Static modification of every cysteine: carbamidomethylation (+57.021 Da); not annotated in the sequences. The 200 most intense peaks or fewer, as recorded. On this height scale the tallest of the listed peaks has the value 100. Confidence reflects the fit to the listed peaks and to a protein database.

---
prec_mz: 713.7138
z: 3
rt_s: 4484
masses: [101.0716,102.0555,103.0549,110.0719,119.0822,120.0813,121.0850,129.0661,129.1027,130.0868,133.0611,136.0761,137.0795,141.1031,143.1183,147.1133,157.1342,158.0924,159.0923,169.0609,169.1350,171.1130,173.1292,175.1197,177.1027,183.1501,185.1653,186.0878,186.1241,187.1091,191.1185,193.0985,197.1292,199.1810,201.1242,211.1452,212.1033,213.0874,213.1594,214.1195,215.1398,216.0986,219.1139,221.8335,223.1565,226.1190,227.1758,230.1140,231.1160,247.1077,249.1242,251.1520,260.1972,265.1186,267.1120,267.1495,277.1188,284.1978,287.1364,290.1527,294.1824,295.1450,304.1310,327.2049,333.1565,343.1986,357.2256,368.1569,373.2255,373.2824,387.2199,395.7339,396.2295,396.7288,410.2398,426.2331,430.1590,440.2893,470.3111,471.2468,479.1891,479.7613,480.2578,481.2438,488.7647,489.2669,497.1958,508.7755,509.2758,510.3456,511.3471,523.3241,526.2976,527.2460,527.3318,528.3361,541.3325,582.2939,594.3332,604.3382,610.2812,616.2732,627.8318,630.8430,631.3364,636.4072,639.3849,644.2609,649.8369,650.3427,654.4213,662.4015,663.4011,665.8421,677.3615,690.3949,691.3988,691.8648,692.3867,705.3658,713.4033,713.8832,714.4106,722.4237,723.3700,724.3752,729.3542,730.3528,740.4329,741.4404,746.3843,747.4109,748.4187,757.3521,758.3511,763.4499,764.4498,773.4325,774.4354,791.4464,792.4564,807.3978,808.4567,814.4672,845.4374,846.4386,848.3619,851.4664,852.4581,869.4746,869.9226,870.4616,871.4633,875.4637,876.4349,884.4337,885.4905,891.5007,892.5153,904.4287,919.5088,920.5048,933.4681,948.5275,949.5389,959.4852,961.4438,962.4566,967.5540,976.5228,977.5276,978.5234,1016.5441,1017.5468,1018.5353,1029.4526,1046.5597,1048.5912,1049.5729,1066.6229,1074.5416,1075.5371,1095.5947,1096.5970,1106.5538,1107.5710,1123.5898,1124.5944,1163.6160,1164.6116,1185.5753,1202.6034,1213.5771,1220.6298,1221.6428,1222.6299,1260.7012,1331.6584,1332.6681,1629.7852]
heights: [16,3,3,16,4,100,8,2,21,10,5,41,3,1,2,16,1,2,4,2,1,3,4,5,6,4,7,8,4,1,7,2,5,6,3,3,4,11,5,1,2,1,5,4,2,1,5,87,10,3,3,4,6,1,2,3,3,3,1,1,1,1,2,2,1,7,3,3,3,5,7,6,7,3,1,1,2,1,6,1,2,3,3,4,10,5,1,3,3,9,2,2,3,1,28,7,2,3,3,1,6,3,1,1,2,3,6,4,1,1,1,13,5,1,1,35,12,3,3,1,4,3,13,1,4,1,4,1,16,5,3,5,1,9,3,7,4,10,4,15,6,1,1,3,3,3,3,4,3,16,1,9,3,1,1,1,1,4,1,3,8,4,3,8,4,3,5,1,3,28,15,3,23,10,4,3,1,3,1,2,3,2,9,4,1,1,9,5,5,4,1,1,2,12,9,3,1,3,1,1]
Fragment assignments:
147.1133 → y1 +K
260.1972 → y2 +L
373.2824 → y3 +L
510.3456 → y4 +H
639.3849 → y5 +E
740.4329 → y6 +T
869.4746 → y7 +E
1016.5441 → y8 +F
508.7755 → y8^2+
1163.6160 → y9 +F
1220.6298 → y10 +G
357.2256 → b3 +RVT
470.3111 → b4 +L
527.3318 → b5 +G
690.3949 → b6 +Y
791.4464 → b7 +T
396.2295 → b7^2+
919.5088 → b8 +Q
976.5228 → b9 +G
488.7647 → b9^2+
1123.5898 → b10 +F
1629.7852 → b14
129.1027 → y1-H2O
130.0868 → y1-NH3
722.4237 → y6-H2O
851.4664 → y7-H2O
852.4581 → y7-NH3
426.2331 → y7-H2O^2+
1331.6584 → y11-NH3
665.8421 → y11-H2O^2+
933.4681 → y16-H2O^2+
773.4325 → b7-H2O
387.2199 → b7-H2O^2+
479.7613 → b9-H2O^2+
480.2578 → b9-NH3^2+
1106.5538 → b10-NH3
662.4015 → a6
763.4499 → a7
948.5275 → a9
1095.5947 → a10
143.1183 → internal LG-CO
158.0924 → internal QG-CO
171.1130 → internal LG
173.1292 → internal VT-CO
186.0878 → internal QG
197.1292 → internal TL-H2O
199.1810 → internal LL-CO
201.1242 → internal VT
212.1033 → internal TQ-H2O
215.1398 → internal TL
223.1565 → internal HL-CO
227.1758 → internal LL
230.1140 → internal TQ
247.1077 → internal YT-H2O
249.1242 → internal FE-CO
251.1520 → internal HL
265.1186 → internal YT
267.1120 → internal EH
267.1495 → internal FF-CO
277.1188 → internal FE
287.1364 → internal TQG
295.1450 → internal FF
333.1565 → internal QGF
368.1569 → internal TEH
481.2438 → internal TEHL
101.0716 → imm Q
102.0555 → imm E
110.0719 → imm H
120.0813 → imm F
136.0761 → imm Y
121.0850 → imm F 13C
137.0795 → imm Y 13C
231.1160 → internal TQ 13C
396.7288 → b7^2+ 13C
489.2669 → b9^2+ 13C
509.2758 → y8^2+ 13C
511.3471 → y4 13C
528.3361 → b5 13C
663.4011 → a6 13C
691.3988 → b6 13C
741.4404 → y6 13C
764.4498 → a7 13C
774.4354 → b7-H2O 13C
792.4564 → b7 13C
920.5048 → b8 13C
949.5389 → a9 13C
977.5276 → b9 13C
978.5234 → b9 13C2
1017.5468 → y8 13C
1096.5970 → a10 13C
1124.5944 → b10 13C
1164.6116 → y9 13C
1221.6428 → y10 13C
1332.6681 → y11-NH3 13C
Shortlist:
  RVTLGYTQGFFETEHLLK 99%
Elemental formula: C99H151N25O28; Theoretical neutral mass: 2138.1160 Da; Share of listed intensity explained: 73%; Bond coverage: 15 of 17; From protein: UDP-glucuronosyltransferase 1A4 (UGT1A4, P22310); Residues: 91-108; Protein's organism: Homo sapiens; Measured neutral mass: 2138.120 Da

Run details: In terms of species, the sample is from Homo sapiens. Fragmentation technique: HCD.